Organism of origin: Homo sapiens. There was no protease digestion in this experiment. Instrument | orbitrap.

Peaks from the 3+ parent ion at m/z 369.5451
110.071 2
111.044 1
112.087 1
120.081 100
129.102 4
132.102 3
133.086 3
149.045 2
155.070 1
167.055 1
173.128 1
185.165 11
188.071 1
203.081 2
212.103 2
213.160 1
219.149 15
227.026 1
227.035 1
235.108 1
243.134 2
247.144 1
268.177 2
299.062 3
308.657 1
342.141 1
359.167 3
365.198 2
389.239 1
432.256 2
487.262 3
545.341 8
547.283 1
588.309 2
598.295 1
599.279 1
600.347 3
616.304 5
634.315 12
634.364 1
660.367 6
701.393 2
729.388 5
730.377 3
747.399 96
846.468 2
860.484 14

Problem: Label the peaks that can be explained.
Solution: y1 132.102, y3 389.239, y4 545.341, y5 660.367, y6 747.399, y7 860.484, b2 247.144, y2-H2O 243.134, y6-H2O 729.388, y6-NH3 730.377, y6-H2O^2 365.198, a2 219.149, int VI-CO 185.165, int VI 213.160, int SDR 359.167, int SDRK 487.262, immonium R-NH3 112.087, immonium F 120.081

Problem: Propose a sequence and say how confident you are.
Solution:
1. FVISDRKEL | 99%

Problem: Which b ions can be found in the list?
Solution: b2.

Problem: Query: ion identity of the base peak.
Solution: The m/z 120.081 peak is immonium F, meaning the immonium ion of phenylalanine.